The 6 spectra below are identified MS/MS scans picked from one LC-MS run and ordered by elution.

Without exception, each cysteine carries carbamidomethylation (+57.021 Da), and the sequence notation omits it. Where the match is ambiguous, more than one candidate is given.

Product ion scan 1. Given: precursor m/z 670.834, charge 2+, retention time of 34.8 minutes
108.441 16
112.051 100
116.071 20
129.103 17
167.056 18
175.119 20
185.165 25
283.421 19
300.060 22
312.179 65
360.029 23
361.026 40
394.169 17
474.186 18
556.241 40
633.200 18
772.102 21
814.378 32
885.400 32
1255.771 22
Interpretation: VLQDASNSVDHR
Conf.: highly likely, 90%
Runners-up: none found
Annotated peaks: {"y1": 175.119, "a2": 185.165, "y2": 312.179, "y10-NH3^2+": 556.241, "y7": 814.378, "y8": 885.400}

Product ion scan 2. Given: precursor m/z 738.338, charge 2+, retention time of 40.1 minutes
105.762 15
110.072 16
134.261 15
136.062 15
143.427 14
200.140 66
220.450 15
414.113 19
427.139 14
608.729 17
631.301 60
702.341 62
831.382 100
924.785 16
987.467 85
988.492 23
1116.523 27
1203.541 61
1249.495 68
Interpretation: SGQSEGVEAPEETR
Conf.: highly likely, 90%
Runners-up: none found
Annotated peaks: {"y5": 631.301, "y6": 702.341, "y7": 831.382, "y9": 987.467, "y10": 1116.523, "y11": 1203.541}

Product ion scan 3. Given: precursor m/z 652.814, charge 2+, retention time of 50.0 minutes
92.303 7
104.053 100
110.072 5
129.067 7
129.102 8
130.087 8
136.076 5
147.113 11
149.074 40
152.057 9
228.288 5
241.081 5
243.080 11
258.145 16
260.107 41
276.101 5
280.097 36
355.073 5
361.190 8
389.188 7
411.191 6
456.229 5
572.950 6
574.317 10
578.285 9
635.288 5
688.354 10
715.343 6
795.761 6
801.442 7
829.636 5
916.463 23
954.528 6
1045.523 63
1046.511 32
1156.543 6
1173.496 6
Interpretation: MQEDLNAQVEK
Conf.: almost certain, 99%
Runners-up: none found
Annotated peaks: {"Imm-M": 104.053, "y1-H2O": 129.102, "y1-NH3": 130.087, "y1": 147.113, "b2-NH3": 243.080, "y2-H2O": 258.145, "b2": 260.107, "y5": 574.317, "y10-H2O^2+": 578.285, "y6": 688.354, "y7": 801.442, "y8": 916.463, "y9": 1045.523, "y10-NH3": 1156.543}

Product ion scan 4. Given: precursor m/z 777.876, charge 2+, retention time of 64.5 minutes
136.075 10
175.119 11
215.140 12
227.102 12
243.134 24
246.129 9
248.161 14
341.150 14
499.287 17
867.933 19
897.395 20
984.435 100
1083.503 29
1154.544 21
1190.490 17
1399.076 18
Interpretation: LEASAVSDSGSFAASR
Conf.: highly likely, 90%
Runners-up: none found
Annotated peaks: {"y1": 175.119, "a2": 215.140, "b2": 243.134, "y9": 897.395, "y10": 984.435, "y11": 1083.503, "y12": 1154.544}

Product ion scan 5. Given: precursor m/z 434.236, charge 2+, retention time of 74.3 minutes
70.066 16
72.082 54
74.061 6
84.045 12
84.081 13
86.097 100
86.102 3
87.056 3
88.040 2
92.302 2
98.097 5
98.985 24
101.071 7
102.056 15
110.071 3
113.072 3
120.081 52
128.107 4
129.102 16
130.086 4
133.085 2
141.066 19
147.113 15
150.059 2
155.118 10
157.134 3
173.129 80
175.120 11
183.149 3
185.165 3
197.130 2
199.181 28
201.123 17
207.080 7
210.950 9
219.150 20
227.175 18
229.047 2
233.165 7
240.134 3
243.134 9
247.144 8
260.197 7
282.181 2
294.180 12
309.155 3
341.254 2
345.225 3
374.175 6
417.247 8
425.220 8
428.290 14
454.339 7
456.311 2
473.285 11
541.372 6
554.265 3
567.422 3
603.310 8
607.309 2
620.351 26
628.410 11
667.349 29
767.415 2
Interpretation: TVIEMFK
Conf.: almost certain, 99%
Runners-up: none found
Annotated peaks: {"Imm-V": 72.082, "a1": 74.061, "Imm-E-H2O": 84.045, "Imm-K-NH3": 84.081, "Imm-L/I": 86.097, "Imm-E": 102.056, "Imm-F": 120.081, "y1-H2O": 129.102, "y1-NH3": 130.086, "y1": 147.113, "a2": 173.129, "b2": 201.123, "int(IE)": 243.134, "y2": 294.180, "int(IEM)": 374.175, "y3": 425.220, "y4": 554.265, "y5": 667.349}

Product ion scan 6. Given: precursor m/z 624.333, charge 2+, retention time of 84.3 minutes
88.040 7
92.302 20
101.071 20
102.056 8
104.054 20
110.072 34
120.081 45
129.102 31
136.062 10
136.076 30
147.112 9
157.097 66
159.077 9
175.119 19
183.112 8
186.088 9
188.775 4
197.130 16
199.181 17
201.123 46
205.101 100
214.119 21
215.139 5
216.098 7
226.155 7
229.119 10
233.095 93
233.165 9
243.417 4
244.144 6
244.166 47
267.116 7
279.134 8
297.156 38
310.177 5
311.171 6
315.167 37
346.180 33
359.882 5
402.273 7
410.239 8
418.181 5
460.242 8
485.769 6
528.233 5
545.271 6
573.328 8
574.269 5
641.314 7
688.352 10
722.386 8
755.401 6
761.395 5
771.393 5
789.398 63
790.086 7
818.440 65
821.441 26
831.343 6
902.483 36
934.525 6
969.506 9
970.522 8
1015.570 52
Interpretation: TMLLTDISEPK
Conf.: almost certain, 99%
Runners-up: none found
Annotated peaks: {"Imm-D": 88.040, "Imm-E": 102.056, "Imm-M": 104.054, "y1-H2O": 129.102, "y1": 147.112, "a2": 205.101, "y2-H2O": 226.155, "b2": 233.095, "y2": 244.166, "b3": 346.180, "y4": 460.242, "y5": 573.328, "y6": 688.352, "y7-H2O": 771.393, "y7": 789.398, "y8": 902.483, "y9": 1015.570}

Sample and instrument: The origin of the sample is Mus musculus. Sample conditions: strain: EMT6; tumor type: breast cancer; extract: membrane-enriched fraction. Proteins were digested with trypsin. Fragmentation: HCD; instrument: Q Exactive.